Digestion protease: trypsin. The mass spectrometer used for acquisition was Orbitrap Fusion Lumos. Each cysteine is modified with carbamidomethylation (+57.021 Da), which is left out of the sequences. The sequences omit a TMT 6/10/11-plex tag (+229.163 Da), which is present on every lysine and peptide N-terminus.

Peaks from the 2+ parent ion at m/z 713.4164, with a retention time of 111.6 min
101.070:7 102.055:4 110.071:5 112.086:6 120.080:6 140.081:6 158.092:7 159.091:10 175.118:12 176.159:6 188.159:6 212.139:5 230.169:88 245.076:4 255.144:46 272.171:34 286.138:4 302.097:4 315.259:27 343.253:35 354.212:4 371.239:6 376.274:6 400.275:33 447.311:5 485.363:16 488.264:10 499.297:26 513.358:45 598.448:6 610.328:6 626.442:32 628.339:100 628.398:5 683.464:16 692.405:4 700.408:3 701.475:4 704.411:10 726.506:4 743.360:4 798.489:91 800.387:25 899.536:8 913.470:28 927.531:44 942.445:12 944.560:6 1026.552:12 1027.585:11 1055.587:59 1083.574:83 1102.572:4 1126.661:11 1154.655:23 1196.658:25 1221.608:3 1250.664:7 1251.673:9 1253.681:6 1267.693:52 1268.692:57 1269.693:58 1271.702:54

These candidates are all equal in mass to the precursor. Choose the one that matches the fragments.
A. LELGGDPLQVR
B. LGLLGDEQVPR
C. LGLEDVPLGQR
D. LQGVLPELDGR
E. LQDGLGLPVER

The peptide is LGLLGDEQVPR (B). In terms of matched b and y ions, the counts are 3 for A, 19 for B, 7 for C, 3 for D and 3 for E.

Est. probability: 0.99
Fragment matches:
y1+	175.118
y2+	272.171
y3+	371.239
y4+	499.297
y5+	628.339
y6+	743.360
y7+	800.387
y8+	913.470
y9+	1026.552
y10+	1083.574
b1+	343.253
b2+	400.275
b3+	513.358
b4+	626.442
b5+	683.464
b6+	798.489
b7+	927.531
b8+	1055.587
b9+	1154.655
y1-NH3+	158.092
y2-NH3+	255.144
y3-NH3+	354.212
y5-H2O+	610.328
a1+	315.259
a3+	485.363
a4+	598.448
a7+	899.536
a9+	1126.661
p-H2O++	704.411
int. DE	245.076
int. LGD	286.138
int. GDE	302.097
Imm-Q	101.070
Imm-E	102.055
Imm-R-NH3	112.086
cleaved tag	230.169